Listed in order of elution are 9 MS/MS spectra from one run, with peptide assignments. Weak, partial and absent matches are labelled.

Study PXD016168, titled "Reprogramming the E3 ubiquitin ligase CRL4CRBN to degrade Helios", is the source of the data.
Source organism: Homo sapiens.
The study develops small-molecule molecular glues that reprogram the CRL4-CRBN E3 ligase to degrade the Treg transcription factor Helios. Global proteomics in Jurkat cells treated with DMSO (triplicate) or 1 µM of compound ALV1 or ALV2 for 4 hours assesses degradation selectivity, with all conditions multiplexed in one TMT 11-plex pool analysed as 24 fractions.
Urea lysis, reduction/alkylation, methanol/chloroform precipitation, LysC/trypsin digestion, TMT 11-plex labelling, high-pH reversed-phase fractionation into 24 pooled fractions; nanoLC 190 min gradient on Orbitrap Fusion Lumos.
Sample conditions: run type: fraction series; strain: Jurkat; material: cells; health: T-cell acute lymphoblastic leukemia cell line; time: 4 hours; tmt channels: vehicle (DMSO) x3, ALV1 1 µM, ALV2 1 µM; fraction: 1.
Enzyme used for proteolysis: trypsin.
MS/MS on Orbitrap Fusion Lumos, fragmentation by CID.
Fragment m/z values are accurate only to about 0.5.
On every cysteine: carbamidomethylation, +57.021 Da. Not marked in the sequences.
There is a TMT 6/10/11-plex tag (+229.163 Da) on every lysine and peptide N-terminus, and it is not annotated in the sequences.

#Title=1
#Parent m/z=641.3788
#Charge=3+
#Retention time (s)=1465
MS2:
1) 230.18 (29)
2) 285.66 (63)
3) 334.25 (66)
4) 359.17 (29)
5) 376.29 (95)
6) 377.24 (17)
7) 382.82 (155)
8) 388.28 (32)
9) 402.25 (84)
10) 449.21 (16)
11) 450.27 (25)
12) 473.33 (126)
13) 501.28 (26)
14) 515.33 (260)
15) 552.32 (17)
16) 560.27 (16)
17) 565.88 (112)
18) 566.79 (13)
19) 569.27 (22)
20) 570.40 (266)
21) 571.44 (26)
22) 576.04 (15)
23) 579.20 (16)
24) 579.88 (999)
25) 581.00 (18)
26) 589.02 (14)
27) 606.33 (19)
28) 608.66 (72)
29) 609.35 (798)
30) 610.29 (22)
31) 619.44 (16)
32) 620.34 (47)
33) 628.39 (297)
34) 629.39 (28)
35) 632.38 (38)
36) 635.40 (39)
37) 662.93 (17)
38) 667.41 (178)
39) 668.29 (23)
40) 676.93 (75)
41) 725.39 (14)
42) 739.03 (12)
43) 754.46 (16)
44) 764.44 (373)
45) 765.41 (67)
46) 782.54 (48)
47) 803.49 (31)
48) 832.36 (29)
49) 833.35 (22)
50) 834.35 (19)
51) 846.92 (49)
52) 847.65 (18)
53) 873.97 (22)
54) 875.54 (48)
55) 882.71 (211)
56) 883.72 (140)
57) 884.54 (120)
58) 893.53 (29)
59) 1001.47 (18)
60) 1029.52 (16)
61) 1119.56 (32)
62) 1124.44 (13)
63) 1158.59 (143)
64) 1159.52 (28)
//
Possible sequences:
1. ESKPEEPPPPK (near certain)
Assignments:
- 579.88: b6++
- 764.44: y5
- 628.39: b7++
- 570.40: y3
- 515.33: b5++
- 667.41: y4
- 382.82: y5++
- 1158.59: b6
- 473.33: y2
- 376.29: y1
- 402.25: b3++
- 676.93: b8++
- 765.41: y5 13C
- 334.25: y4++
- 285.66: y3++
- 875.54: y6-H2O
- 782.54: y10++
- 635.40: precursor-H2O+++
- 1119.56: y8
- 803.49: b3
- 359.17: b1
- 893.53: y6
- 1159.52: b6 13C
- 571.44: y3 13C
- 668.29: y4 13C
- 377.24: y1 13C

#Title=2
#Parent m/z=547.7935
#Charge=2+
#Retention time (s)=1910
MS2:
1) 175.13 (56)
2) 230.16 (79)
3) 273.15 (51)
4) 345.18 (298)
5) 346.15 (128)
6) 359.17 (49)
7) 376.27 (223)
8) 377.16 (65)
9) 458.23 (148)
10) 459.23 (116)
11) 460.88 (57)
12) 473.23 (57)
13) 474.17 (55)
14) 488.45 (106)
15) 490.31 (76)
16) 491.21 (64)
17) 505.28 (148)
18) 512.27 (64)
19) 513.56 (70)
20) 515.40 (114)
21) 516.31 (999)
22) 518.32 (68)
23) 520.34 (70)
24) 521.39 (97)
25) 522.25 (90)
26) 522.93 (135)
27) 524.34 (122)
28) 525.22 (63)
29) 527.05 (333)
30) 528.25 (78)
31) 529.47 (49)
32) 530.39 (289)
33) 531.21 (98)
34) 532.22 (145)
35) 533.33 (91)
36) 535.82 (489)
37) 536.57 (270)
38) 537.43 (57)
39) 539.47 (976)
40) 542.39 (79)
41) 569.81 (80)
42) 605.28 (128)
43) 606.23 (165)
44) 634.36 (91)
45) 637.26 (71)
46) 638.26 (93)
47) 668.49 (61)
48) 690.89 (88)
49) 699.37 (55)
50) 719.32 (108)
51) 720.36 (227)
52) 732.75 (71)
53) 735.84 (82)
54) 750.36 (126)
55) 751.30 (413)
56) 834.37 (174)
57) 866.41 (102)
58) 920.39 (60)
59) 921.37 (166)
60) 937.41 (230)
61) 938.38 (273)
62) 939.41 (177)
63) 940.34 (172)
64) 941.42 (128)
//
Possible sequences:
1. DLFNNSR (near certain)
Assignments:
- 345.18: b1
- 376.27: y3
- 458.23: b2
- 605.28: b3
- 750.36: y6
- 719.32: b4
- 490.31: y4
- 637.26: y5
- 377.16: y3 13C
- 920.39: b6
- 473.23: y4-NH3
- 175.13: y1
- 359.17: y3-NH3

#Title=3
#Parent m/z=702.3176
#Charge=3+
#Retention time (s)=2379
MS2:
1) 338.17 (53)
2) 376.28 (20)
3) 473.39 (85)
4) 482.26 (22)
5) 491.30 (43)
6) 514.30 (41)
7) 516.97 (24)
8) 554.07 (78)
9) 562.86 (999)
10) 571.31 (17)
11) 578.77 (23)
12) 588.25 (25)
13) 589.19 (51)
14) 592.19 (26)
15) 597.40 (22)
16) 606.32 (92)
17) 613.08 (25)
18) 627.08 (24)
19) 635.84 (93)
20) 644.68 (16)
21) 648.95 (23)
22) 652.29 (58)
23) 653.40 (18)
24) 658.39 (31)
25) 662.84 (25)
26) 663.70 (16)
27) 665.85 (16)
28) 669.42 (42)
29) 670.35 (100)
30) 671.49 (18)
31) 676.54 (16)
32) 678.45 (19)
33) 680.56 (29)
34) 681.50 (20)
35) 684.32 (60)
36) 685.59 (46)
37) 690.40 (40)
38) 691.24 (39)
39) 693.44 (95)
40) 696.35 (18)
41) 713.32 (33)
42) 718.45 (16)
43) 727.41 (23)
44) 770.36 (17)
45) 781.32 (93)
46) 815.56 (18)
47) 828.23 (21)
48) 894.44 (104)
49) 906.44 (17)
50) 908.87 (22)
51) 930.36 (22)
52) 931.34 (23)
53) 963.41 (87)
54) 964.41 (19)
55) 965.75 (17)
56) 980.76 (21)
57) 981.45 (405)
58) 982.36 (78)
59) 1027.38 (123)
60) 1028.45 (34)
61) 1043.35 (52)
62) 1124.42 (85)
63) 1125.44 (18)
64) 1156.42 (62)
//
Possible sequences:
1. CFDELSPPCSEQHNR (near certain)
Assignments:
- 562.86: y9++
- 981.45: b6
- 1027.38: y8
- 894.44: b5
- 781.32: b4
- 606.32: y10++
- 963.41: b6-H2O
- 1124.42: y9
- 982.36: b6 13C
- 652.29: b3
- 514.30: y8++
- 1028.45: y8 13C
- 588.25: b8++
- 662.84: y11++
- 727.41: y12++
- 930.36: y7
- 908.87: b13++
- 964.41: b6-H2O 13C
- 1125.44: y9 13C
- 653.40: b3 13C

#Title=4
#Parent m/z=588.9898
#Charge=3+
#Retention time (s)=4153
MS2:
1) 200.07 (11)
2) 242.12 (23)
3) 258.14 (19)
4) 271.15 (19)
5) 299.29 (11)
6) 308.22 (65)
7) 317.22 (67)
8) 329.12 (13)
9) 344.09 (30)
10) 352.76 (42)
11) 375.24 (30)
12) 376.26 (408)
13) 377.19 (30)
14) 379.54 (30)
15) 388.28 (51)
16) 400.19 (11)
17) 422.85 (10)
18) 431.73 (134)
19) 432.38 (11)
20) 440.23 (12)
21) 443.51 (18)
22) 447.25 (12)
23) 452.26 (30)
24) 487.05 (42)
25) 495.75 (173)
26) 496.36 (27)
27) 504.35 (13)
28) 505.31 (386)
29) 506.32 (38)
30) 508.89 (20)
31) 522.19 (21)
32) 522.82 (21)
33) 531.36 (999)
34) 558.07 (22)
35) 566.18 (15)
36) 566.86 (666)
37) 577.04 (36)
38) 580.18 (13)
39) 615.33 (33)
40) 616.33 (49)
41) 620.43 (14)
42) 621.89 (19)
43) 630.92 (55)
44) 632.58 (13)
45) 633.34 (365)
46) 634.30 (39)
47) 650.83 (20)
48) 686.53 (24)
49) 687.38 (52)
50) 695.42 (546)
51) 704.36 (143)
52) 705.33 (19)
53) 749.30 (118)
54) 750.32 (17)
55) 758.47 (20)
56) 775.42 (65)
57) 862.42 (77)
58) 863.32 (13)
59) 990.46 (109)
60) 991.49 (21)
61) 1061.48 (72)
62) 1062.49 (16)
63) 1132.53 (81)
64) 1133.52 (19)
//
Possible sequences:
1. ENFELQAAQEK (near certain)
Assignments:
- 531.36: b7++
- 566.86: b8++
- 695.42: b10++
- 376.26: y1
- 505.31: y2
- 633.34: y3
- 495.75: b6++
- 704.36: y4
- 431.73: b5++
- 749.30: b4
- 990.46: b6
- 1132.53: b8
- 862.42: b5
- 1061.48: b7
- 317.22: y3++
- 775.42: y5
- 630.92: b9++
- 687.38: y4-NH3
- 388.28: y5++
- 616.33: y3-NH3
- 352.76: y4++
- 634.30: y3 13C
- 506.32: y2 13C
- 615.33: y3-H2O
- 452.26: y6++
- 377.19: y1 13C
- 991.49: b6 13C
- 522.19: b7-H2O++
- 508.89: y7++
- 1133.52: b8 13C
- 705.33: y4 13C
- 750.32: b4 13C
- 1062.49: b7 13C
- 863.32: b5 13C

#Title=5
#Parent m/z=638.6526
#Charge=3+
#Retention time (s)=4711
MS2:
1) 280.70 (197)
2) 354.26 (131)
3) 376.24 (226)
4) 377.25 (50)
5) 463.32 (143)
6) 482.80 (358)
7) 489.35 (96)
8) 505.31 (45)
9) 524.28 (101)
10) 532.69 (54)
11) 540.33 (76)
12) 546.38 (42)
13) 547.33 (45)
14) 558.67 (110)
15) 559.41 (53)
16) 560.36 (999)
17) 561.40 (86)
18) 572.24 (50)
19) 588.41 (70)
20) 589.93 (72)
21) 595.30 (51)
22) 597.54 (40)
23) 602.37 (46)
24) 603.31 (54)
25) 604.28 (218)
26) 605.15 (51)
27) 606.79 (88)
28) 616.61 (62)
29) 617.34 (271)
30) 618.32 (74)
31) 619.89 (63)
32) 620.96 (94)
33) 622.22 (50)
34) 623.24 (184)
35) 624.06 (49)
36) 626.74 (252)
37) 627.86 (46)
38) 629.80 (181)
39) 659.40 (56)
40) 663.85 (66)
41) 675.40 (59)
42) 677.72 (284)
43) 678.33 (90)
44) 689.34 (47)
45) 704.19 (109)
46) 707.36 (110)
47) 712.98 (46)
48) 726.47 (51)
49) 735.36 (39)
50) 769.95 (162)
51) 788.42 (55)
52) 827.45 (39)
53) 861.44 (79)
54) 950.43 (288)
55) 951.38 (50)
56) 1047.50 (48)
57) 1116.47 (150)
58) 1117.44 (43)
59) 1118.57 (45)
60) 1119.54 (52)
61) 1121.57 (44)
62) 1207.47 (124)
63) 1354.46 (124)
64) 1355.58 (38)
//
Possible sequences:
1. ETYPDDPCFPSK (near certain)
Assignments:
- 560.36: y3
- 482.80: y6++
- 950.43: b6
- 677.72: b9++
- 376.24: y1
- 604.28: b8++
- 280.70: y3++
- 623.24: b3
- 769.95: b11++
- 463.32: y2
- 354.26: y4++
- 1207.47: b8
- 1354.46: b9
- 707.36: y4
- 524.28: b7++
- 561.40: y3 13C
- 540.33: y7++
- 726.47: b10++
- 951.38: b6 13C
- 377.25: y1 13C
- 624.06: b3 13C
- 1047.50: b7
- 689.34: y4-H2O
- 1355.58: b9 13C

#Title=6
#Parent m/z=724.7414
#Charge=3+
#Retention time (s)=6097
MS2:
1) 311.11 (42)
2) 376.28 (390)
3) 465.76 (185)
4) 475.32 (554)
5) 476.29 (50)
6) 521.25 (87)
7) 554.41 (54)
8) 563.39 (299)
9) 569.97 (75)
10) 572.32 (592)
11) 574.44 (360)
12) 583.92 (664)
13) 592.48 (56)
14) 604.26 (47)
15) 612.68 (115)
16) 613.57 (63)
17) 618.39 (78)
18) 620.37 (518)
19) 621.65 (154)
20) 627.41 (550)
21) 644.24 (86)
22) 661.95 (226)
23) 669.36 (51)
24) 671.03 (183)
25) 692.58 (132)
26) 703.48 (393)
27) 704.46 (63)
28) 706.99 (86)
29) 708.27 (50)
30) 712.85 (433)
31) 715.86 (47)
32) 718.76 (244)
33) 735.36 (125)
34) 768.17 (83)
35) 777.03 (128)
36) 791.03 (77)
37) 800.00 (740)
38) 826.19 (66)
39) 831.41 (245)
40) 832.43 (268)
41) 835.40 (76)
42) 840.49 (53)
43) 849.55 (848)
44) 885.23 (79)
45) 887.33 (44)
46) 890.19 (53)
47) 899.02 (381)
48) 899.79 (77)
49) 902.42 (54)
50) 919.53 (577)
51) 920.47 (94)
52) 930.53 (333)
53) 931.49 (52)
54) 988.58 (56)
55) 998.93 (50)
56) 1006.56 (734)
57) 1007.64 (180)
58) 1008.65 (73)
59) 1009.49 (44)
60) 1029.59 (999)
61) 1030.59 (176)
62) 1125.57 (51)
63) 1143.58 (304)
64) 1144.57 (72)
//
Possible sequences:
1. SGFVPNVVHSSEEVVK (near certain)
Assignments:
- 1029.59: b8
- 849.55: b14++
- 800.00: b13++
- 1006.56: y7
- 583.92: b9++
- 572.32: y8++
- 919.53: y6
- 475.32: y2
- 627.41: b10++
- 620.37: b4
- 703.48: y4
- 376.28: y1
- 899.02: b15++
- 574.44: y3
- 930.53: b7
- 1143.58: y8
- 563.39: y8-H2O++
- 832.43: y5
- 831.41: b6
- 718.76: precursor-H2O+++
- 661.95: b11-H2O++
- 465.76: b7++
- 671.03: b11++
- 1007.64: y7 13C
- 1030.59: b8 13C
- 621.65: y9++
- 777.03: y12++
- 735.36: b12++
- 920.47: y6 13C
- 521.25: b3
- 768.17: y12-H2O++
- 618.39: b10-H2O++
- 791.03: b13-H2O++
- 1144.57: y8 13C
- 704.46: y4 13C
- 988.58: y7-H2O
- 840.49: b14-H2O++
- 931.49: b7 13C
- 1125.57: y8-H2O
- 476.29: y2 13C

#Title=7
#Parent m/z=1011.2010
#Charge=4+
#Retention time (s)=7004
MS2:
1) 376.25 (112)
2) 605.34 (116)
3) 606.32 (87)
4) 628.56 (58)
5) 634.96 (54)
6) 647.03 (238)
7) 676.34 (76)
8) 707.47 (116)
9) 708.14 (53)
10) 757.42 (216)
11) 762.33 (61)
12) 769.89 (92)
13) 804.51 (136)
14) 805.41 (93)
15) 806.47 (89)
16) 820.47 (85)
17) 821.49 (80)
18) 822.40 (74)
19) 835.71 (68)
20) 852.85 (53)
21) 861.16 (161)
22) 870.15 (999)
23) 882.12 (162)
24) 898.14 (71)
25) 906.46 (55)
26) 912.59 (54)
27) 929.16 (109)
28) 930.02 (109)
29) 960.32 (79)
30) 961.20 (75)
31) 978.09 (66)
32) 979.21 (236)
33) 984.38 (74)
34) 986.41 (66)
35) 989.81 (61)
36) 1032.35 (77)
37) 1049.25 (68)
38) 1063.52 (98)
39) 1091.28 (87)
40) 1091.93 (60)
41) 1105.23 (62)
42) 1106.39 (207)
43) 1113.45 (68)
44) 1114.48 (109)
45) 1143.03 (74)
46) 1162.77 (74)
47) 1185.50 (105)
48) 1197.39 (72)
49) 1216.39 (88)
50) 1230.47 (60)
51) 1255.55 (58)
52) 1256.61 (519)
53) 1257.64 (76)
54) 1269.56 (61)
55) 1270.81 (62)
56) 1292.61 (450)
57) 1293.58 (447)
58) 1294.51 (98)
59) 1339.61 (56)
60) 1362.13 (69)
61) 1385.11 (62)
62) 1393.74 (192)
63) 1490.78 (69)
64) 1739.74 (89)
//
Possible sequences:
1. EGVIEPDTDAPQEM[+15.9949]GDENAEITEEM[+15.9949]MDQANDK (toss-up)
2. EGVIEPDTDAPQEM[+15.9949]GDENAEITEEMM[+15.9949]DQANDK (long shot)
3. EGVIEPDTDAPQEMGDENAEITEEM[+15.9949]M[+15.9949]DQANDK (long shot)
Assignments, assuming the first:
- 1256.61: b10
- 757.42: b5
- 1393.74: y22++
- 804.51: y5
- 605.34: y3
- 376.25: y1
- 1114.48: y17++
- 1185.50: b9
- 1739.74: b14-H2O
- 1216.39: y19++
- 1257.64: b10 13C
- 676.34: y4
- 1143.03: y18++
- 1197.39: y8
- 1113.45: b19-H2O++

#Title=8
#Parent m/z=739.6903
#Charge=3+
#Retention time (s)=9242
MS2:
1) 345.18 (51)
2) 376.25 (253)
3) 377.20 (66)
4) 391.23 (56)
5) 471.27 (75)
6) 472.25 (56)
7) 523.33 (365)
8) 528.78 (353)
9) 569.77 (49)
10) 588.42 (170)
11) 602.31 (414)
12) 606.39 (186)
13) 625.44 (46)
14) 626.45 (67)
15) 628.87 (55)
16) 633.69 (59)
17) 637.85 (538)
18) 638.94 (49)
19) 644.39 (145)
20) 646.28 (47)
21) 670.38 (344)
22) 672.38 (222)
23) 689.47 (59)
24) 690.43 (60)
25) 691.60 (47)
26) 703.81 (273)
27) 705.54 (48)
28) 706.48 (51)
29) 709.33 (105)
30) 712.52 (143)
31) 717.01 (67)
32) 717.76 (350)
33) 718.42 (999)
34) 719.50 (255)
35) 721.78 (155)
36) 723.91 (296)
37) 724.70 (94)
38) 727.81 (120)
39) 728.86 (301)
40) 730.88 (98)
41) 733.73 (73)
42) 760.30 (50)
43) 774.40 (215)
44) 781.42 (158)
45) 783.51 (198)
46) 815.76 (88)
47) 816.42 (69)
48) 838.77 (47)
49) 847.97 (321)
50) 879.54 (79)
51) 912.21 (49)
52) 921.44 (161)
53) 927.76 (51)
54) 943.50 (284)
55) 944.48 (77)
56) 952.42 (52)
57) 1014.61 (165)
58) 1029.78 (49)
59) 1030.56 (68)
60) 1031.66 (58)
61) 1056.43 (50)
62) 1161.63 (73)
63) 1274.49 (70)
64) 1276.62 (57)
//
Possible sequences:
1. DEGLHCDFACLM[+15.9949]FK (near certain)
Assignments:
- 637.85: b9++
- 602.31: b8++
- 523.33: y2
- 528.78: b7++
- 717.76: b10++
- 670.38: y3
- 847.97: b12++
- 943.50: y5
- 376.25: y1
- 774.40: b11++
- 783.51: y4
- 1014.61: y6
- 921.44: b13++
- 781.42: b5
- 644.39: b4
- 944.48: y5 13C
- 471.27: b6++
- 1161.63: y7
- 1274.49: b9
- 377.20: y1 13C
- 1276.62: y8
- 391.23: b5++
- 628.87: b9-H2O++
- 345.18: b1
- 1056.43: b7

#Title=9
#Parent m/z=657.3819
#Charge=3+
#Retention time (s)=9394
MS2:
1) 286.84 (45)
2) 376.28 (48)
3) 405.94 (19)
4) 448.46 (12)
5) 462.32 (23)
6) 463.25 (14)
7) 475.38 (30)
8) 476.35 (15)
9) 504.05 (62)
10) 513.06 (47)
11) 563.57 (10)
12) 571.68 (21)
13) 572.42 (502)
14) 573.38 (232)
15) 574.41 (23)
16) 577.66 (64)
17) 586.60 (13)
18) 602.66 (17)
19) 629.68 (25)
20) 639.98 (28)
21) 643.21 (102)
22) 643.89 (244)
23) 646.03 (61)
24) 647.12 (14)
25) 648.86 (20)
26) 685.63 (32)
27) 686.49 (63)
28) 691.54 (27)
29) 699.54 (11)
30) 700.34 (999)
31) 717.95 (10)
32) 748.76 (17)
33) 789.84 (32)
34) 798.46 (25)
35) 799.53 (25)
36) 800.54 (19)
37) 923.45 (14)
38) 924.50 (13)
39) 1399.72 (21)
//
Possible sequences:
1. HWQEITFNLPVK (near certain)
Assignments:
- 700.34: b9++
- 572.42: y3
- 573.38: y3 13C
- 643.21: b8++
- 376.28: y1
- 513.06: b6++
- 286.84: y3++
- 685.63: y4
- 475.38: y2
- 462.32: b5++